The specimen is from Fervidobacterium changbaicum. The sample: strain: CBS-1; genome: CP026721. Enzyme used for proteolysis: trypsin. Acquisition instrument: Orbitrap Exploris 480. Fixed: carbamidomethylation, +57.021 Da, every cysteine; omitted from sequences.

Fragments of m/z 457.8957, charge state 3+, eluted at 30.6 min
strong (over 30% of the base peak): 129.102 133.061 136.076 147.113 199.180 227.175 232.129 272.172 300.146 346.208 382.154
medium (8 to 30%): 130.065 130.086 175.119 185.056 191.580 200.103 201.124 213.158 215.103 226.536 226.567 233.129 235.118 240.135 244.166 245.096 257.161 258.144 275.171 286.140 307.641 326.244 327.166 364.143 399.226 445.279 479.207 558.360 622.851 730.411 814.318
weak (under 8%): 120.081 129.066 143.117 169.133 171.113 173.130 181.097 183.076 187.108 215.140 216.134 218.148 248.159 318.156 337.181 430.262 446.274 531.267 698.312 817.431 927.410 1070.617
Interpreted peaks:
136.076,Y immonium
129.102,y1-H2O
346.208,y3
147.113,y1
382.154,b3
445.279,y4
258.144,y2-NH3
235.118,b2
730.411,y7
364.143,b3-H2O
814.318,b7
130.086,y1-NH3
399.226,int DLVA
257.161,y2-H2O
479.207,b4
558.360,y5
286.140,int GDL
191.580,b3^2+
275.171,y2
318.156,b3-CH4SO
927.410,b8
Likeliest peptide: HPM[+15.9949]PYGDLVAQK
Confidence: almost certain, 99%
Modifications: oxidation on M3
Formula: C61H94N16O18S
Calculated monoisotopic mass: 1370.6653 Da
Mass error: -0.0 ppm
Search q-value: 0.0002
Protein match: GTPase (CBS1_02390, A0ABX5QQP5)
Residues: 159-170
Neutral mass: 1370.665 Da
Residues the ladder does not order: H1-P2, G6-D7